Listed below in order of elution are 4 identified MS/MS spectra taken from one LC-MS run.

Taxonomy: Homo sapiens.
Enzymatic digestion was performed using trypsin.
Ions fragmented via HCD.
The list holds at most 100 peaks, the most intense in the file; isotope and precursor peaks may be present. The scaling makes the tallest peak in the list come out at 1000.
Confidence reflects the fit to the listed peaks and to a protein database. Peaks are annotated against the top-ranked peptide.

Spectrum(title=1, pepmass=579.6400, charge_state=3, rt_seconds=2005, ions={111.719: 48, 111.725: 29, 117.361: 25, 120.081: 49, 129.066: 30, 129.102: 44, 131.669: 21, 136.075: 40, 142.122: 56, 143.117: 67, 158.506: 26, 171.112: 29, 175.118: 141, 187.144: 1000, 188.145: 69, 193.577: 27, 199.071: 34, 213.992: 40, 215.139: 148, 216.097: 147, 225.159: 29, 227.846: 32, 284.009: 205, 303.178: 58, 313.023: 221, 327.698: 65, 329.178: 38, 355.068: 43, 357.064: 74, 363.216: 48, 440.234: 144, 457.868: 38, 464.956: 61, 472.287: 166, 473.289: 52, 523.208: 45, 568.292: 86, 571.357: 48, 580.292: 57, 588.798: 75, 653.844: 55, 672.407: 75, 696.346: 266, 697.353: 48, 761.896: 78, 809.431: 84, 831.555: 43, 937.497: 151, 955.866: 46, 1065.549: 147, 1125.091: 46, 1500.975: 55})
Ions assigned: 175.118 -> y1+, 303.178 -> y2+, 440.234 -> y3+, 568.292 -> y4+, 696.346 -> y5+, 809.431 -> y6+, 937.497 -> y7+, 1065.549 -> y8+, 653.844 -> y10++, 761.896 -> y12++, 215.139 -> b2+, 588.798 -> y9-NH3++, 187.144 -> a2+, 188.145 -> a2+ iso1, 697.353 -> y5+ iso1
What it could be:
1) TITN(+0.98)LQQQIQQHQR (confidence 0.85)
2) TITNLQQQIQQHQR isolated at M+1 (confidence 0.10)
Modifications: deamidation on N4 | Monoisotopic mass: 1735.8965 Da | Protein: Trinucleotide repeat-containing gene 6C protein (TNRC6C, Q9HCJ0) | Location: 1398-1411 | Order not fixed by the main ion series: T1-I2, T3-N4, L5-Q6

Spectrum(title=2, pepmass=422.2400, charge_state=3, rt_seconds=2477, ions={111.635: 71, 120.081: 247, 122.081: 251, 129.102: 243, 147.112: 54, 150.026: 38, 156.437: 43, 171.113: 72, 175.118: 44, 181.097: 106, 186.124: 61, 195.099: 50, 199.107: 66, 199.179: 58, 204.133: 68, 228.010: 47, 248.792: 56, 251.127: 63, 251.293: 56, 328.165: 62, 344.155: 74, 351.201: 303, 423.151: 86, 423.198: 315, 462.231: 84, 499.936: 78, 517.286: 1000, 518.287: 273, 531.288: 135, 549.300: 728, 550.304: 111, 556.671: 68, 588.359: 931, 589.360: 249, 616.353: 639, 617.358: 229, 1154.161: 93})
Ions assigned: 147.112 -> y1+, 204.133 -> y2+, 351.201 -> y3+, 549.300 -> y5+, 517.286 -> b4+, 616.353 -> b5+, 129.102 -> y1-H2O+, 186.124 -> y2-H2O+, 531.288 -> y5-H2O+, 588.359 -> a5+, 171.113 -> int(PT-CO), 181.097 -> int(PT-H2O), 199.107 -> int(PT), 120.081 -> F immonium, 518.287 -> b4+ iso1, 550.304 -> y5+ iso1, 589.360 -> a5+ iso1, 617.358 -> b5+ iso1
What it could be:
1) RFVNVVPTFGK isolated at M+1 (confidence 0.90)
Modifications: none | Monoisotopic mass: 1262.7135 Da | Protein: Ubiquitin-like FUBI-ribosomal protein eS30 fusion protein (FAU, P62861) | Location: 115-125 | Order not fixed by the main ion series: R1-N4, P7-T8

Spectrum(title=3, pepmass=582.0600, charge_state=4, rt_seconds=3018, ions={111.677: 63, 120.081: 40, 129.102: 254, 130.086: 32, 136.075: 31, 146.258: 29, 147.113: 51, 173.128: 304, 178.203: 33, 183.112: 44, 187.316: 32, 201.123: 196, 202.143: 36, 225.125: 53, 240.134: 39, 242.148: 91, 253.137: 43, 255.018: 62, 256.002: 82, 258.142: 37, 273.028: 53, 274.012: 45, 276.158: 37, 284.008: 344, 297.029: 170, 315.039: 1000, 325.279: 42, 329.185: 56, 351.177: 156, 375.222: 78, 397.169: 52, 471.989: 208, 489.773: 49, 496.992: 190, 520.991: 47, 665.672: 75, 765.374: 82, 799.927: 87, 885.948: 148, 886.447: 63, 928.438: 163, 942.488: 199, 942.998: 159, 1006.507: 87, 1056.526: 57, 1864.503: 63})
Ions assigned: 147.113 -> y1+, 276.158 -> y2+, 375.222 -> y3+, 765.374 -> y6+, 928.438 -> y7+, 1056.526 -> y8+, 799.927 -> y13++, 885.948 -> y15++, 942.488 -> y16++, 1006.507 -> y17++, 201.123 -> b2+, 129.102 -> y1-H2O+, 130.086 -> y1-NH3+, 258.142 -> y2-H2O+, 183.112 -> b2-H2O+, 173.128 -> a2+, 120.081 -> F immonium, 136.075 -> Y immonium, 886.447 -> y15++ iso1, 942.998 -> y16++ iso1
What it could be:
1) ISLQIGDIKTAEKYFQDVEK (confidence 0.99)
Modifications: none | Monoisotopic mass: 2324.2264 Da | Protein: Trafficking protein particle complex subunit 12 (TRAPPC12, Q8WVT3) | Location: 589-608 | Order not fixed by the main ion series: I1-S2, G6-D7, I8-E12, F15-D17

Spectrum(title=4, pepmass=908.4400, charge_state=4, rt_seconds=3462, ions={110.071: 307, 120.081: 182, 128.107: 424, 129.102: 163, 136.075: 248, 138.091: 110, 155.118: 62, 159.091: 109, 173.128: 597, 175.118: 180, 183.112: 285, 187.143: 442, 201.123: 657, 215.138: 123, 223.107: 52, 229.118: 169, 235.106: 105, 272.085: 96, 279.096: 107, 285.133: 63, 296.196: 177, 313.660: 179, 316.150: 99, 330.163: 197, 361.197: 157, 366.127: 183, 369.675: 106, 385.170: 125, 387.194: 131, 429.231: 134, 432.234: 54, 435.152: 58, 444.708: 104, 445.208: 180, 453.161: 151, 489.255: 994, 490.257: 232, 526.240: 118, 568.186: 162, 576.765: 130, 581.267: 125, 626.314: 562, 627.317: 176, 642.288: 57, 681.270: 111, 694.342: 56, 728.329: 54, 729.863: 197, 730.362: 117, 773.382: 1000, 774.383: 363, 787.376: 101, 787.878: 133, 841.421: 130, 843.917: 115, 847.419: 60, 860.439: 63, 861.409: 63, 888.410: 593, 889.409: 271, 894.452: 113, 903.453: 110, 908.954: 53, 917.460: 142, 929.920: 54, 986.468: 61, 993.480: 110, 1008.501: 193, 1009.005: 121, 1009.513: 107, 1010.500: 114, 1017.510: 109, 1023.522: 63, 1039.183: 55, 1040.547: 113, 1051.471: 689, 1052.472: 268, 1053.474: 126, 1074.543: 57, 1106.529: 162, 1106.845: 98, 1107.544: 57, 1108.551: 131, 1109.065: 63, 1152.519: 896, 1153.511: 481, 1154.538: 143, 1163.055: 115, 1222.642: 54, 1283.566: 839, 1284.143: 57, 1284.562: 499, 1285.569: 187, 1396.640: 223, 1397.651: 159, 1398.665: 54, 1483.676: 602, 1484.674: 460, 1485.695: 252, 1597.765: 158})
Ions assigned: 175.118 -> y1+, 361.197 -> y2+, 432.234 -> y3+, 489.255 -> y4+, 626.314 -> y5+, 313.660 -> y5++, 773.382 -> y6+, 387.194 -> y6++, 888.410 -> y7+, 444.708 -> y7++, 1051.471 -> y8+, 526.240 -> y8++, 1152.519 -> y9+, 576.765 -> y9++, 1283.566 -> y10+, 642.288 -> y10++, 1396.640 -> y11+, 1483.676 -> y12+, 929.920 -> y15++, 986.468 -> y16++, 917.460 -> y23+++, 1106.529 -> y28+++, 201.123 -> b2+, 429.231 -> b4+, 1074.543 -> b19++, 1154.538 -> y19-NH3++, 183.112 -> b2-H2O+, 296.196 -> b3-H2O+, 173.128 -> a2+, 187.143 -> int(TI-CO), 215.138 -> int(TI), 229.118 -> int(ID), 279.096 -> int(YD), 285.133 -> int(FH), 316.150 -> int(IDS), 330.163 -> int(TID), 366.127 -> int(SYD), 453.161 -> int(DSSY), 110.071 -> H immonium, 120.081 -> F immonium, 136.075 -> Y immonium, 159.091 -> W immonium, 490.257 -> y4+ iso1, 627.317 -> y5+ iso1, 774.383 -> y6+ iso1, 889.409 -> y7+ iso1, 1052.472 -> y8+ iso1, 1053.474 -> y8+ iso2, 1284.562 -> y10+ iso1, 1285.569 -> y10+ iso2, 1397.651 -> y11+ iso1, 1398.665 -> y11+ iso2, 1484.674 -> y12+ iso1
What it could be:
1) VTIDSSYDIAKISQ(+0.98)HLDFISIMTYDFHGAWR (confidence 0.90)
2) VTIDSSYDIAKISQHLDFISIMTYDFHGAWR isolated at M+1 (confidence 0.05)
The extra dalton could be deamidation or an isotope peak.
Modifications: deamidation on Q14 | Monoisotopic mass: 3629.7501 Da | Protein: Chitinase-3-like protein 1 (CHI3L1, P36222) | Location: 183-213 | Order not fixed by the main ion series: V1-T2, S5-D8, I9-H15, D17-I19